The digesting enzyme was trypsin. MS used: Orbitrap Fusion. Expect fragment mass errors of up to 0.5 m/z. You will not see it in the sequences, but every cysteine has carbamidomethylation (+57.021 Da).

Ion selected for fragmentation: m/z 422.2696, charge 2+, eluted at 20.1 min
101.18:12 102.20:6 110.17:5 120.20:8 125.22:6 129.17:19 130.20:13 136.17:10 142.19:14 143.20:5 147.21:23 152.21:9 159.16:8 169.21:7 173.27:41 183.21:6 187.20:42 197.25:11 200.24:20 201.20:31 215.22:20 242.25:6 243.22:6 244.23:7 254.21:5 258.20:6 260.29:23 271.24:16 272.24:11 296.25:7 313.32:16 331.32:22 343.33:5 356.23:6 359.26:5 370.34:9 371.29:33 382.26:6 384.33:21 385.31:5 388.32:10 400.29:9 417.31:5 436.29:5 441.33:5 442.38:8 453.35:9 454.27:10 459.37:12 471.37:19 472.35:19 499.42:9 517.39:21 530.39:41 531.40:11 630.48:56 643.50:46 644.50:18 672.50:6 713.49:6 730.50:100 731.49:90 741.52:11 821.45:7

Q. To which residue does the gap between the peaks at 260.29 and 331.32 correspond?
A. Measured gap 71.03 versus residue mass 71.04: a match to alanine (A).

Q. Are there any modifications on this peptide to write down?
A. None.

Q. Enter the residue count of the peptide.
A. Length: 8 residues.

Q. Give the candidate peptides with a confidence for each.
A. ISLAQAIK, 0.99

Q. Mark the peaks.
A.
y1-H2O	129.17
y1	147.21
a2	173.27
b2-H2O	183.21
b2	201.20
y2-H2O	242.25
y2-NH3	243.22
y2	260.29
b3-H2O	296.25
y3-H2O	313.32
y3	331.32
b4	385.31
y4-H2O	441.33
y4-NH3	442.38
y4	459.37
y5	530.39
y5 13C	531.40
y6	643.50
y6 13C	644.50
y7-NH3	713.49
y7	730.50

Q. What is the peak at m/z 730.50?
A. The peak at m/z 730.50 is y7: the last 7 residues (SLAQAIK), charge 1+.